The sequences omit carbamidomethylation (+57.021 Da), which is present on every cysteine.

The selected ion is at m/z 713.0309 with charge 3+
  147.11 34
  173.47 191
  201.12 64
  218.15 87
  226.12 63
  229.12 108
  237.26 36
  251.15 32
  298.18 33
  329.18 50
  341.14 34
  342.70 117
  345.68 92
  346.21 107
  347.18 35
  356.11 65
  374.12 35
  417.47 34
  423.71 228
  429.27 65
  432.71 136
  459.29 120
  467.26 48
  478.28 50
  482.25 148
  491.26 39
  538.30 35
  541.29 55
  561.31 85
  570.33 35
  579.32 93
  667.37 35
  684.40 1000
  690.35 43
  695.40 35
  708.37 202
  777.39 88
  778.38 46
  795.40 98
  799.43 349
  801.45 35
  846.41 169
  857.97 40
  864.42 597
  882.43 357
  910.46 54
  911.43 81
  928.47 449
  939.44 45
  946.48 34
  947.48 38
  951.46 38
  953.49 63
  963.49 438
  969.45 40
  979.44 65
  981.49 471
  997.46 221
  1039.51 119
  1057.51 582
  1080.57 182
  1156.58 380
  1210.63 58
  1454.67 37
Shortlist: {"HLNLTESSVVEEDPQLQAK": 0.99}
Modified residues: none
Calculated monoisotopic mass: 2136.0699 Da
Share of listed intensity explained: 81%
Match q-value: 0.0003
Source protein: Uncharacterized protein (SJAG_01815, B6JYZ2)
Order not fixed by the main ion series: H1-L2, N3-L4, P14-Q15
What each peak is:
  147.11 34 "y1"
  173.47 191 "unknown"
  201.12 64 "y2-NH3"
  218.15 87 "y2"
  226.12 63 "internal PQ"
  229.12 108 "internal VE"
  237.26 36 "unknown"
  251.15 32 "b2"
  298.18 33 "unknown"
  329.18 50 "y3-NH3"
  341.14 34 "unknown"
  342.70 117 "y6++"
  345.68 92 "b6-H2O++"
  346.21 107 "y3"
  347.18 35 "unknown"
  356.11 65 "internal EED-H2O"
  374.12 35 "internal EED"
  417.47 34 "unknown"
  423.71 228 "unknown"
  429.27 65 "unknown"
  432.71 136 "b8-H2O++"
  459.29 120 "y4"
  467.26 48 "internal PQLQ"
  478.28 50 "b4"
  482.25 148 "b9-H2O++"
  491.26 39 "b9++"
  538.30 35 "internal PQLQA"
  541.29 55 "unknown"
  561.31 85 "b5-H2O"
  570.33 35 "y5-NH3"
  579.32 93 "b5"
  667.37 35 "y6-NH3"
  684.40 1000 "y6"
  690.35 43 "b6-H2O"
  695.40 35 "unknown"
  708.37 202 "b6"
  777.39 88 "b7-H2O"
  778.38 46 "unknown"
  795.40 98 "b7"
  799.43 349 "y7"
  801.45 35 "unknown"
  846.41 169 "unknown"
  857.97 40 "unknown"
  864.42 597 "b8-H2O"
  882.43 357 "b8"
  910.46 54 "y8-H2O"
  911.43 81 "unknown"
  928.47 449 "y8"
  939.44 45 "unknown"
  946.48 34 "unknown"
  947.48 38 "unknown"
  951.46 38 "b17-H2O++"
  953.49 63 "unknown"
  963.49 438 "b9-H2O"
  969.45 40 "unknown"
  979.44 65 "unknown"
  981.49 471 "b9"
  997.46 221 "unknown"
  1039.51 119 "y9-H2O"
  1057.51 582 "y9"
  1080.57 182 "b10"
  1156.58 380 "y10"
  1210.63 58 "unknown"
  1454.67 37 "unknown"

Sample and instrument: Species of origin: Schizosaccharomyces japonicus. The study asks which proteins stably or transiently associate with the nuclear poly(A)-binding protein Pab2 in fission yeast Schizosaccharomyces japonicus, as part of work on Pab2's role in centromeric heterochromatin. Biotinylated proteins from a strain expressing Pab2-TurboID were compared with those from the untagged parental strain. Sample details: material: vegetative cells; genotype: Pab2-TurboID fusion; treatment: bait: Pab2-TurboID proximity labeling; extract: streptavidin enrichment of biotinylated proteins. Proteins were cut into peptides with trypsin. Which instrument and fragmentation? Orbitrap Fusion and HCD.